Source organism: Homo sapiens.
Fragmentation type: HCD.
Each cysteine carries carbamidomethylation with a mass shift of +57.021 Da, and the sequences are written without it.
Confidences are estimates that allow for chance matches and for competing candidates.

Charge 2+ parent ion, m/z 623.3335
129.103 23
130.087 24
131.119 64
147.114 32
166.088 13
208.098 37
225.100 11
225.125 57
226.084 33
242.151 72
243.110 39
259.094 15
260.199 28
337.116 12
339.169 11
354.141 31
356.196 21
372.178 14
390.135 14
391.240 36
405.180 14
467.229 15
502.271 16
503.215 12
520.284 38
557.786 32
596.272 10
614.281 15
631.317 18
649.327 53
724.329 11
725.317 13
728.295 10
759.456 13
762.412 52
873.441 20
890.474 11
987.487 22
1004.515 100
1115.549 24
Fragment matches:
| m/z | ion |
|---|---|
| 147.11 | y1 |
| 260.20 | y2 |
| 391.24 | y3 |
| 520.28 | y4 |
| 649.33 | y5 |
| 762.41 | y6 |
| 890.47 | y7 |
| 1004.52 | y8 |
| 242.15 | b2 |
| 356.20 | b3 |
| 129.10 | y1-18 |
| 130.09 | y1-17 |
| 502.27 | y4-18 |
| 631.32 | y5-18 |
| 873.44 | y7-17 |
| 987.49 | y8-17 |
| 1115.55 | y9-17 |
| 557.79 | y9-18^2 |
| 225.13 | b2-17 |
| 339.17 | b3-17 |
| 467.23 | b4-17 |
| 243.11 | internal QN |
| 259.09 | internal EE |
| 372.18 | internal LEE |
| 390.14 | internal EEM |
Leading candidate: IQNQLEEMLK
Conf.: firm
Molecular formula: C53H92N14O18S
Monoisotopic mass: 1244.6435 Da
Precursor error: +7.2 ppm
Cleavages seen: 8 of 9
Source protein: BAR/IMD domain-containing adapter protein 2 (BAIAP2, Q9UQB8)
Position in protein: 86-95
Species: Homo sapiens
Precursor neutral mass: 1244.652 Da